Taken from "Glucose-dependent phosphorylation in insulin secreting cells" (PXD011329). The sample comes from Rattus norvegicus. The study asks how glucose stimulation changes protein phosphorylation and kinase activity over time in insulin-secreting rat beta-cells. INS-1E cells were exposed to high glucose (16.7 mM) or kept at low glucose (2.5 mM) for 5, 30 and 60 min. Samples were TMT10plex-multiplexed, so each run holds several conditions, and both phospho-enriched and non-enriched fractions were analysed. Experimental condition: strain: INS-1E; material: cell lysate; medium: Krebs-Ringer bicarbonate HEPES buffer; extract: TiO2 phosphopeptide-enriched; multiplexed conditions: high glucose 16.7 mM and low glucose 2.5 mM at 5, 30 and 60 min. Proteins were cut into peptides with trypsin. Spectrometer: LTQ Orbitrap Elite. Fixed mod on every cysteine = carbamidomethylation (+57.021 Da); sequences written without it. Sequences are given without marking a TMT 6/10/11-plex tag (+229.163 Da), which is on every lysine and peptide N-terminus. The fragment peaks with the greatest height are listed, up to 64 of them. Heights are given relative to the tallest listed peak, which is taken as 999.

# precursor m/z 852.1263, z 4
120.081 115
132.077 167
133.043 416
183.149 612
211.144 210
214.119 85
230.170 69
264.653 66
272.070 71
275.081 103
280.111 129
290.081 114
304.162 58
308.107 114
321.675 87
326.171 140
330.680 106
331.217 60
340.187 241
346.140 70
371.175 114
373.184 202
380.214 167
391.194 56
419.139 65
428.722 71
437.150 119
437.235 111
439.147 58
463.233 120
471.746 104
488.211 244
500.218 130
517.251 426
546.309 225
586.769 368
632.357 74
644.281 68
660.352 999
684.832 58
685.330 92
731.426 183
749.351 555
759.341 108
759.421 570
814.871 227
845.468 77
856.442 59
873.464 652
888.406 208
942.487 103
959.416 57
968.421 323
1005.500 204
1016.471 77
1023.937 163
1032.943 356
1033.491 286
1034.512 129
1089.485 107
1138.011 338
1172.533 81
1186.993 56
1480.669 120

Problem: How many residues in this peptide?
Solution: It has 26 residues.

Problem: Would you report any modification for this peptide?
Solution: Yes. Present: phosphorylation on S24.

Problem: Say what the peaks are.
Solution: 304.162 = y2 +RE, 1186.993 = y19 2+, 331.217 = b1 +T, 546.309 = b3 +NT, 660.352 = b4 +N, 759.421 = b5 +V, 873.464 = b6 +N, 1033.491 = b7 +C, 373.184 = y3-H3PO4, 488.211 = y4-H3PO4, 759.341 = y6-H3PO4, 1172.533 = y10-H3PO4, 586.769 = y10-H3PO4 2+, 644.281 = y11-H3PO4 2+, 749.351 = y13-H3PO4 2+, 814.871 = y14-H3PO4 2+, 888.406 = y15-H3PO4 2+, 968.421 = y16-H3PO4 2+, 1032.943 = y17-H3PO4 2+, 1089.485 = y18-H3PO4 2+, 1138.011 = y19-H3PO4 2+, 856.442 = b6-NH3, 1016.471 = b7-NH3, 632.357 = a4, 731.426 = a5, 845.468 = a6, 1005.500 = a7, 183.149 = internal PI-CO, 211.144 = internal PI, 214.119 = internal NV, 272.070 = internal EC-H2O, 275.081 = internal NC, 280.111 = internal CF-CO, 290.081 = internal EC, 308.107 = internal CF, 326.171 = internal PLD, 340.187 = internal PIE, 371.175 = internal CPI, 419.139 = internal ECF-H2O, 437.150 = internal ECF, 439.147 = internal CFM, 500.218 = internal CPIE, 120.081 = immonium F, 133.043 = immonium C(cam), 230.170 = cleaved tag

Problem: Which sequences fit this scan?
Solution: TNTNVNCPIECFMPLDVQADRDDS[+79.9663]RE, confident, 99%

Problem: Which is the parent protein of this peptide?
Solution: Fibronectin (Fn1, P04937), residues 2452 to 2477.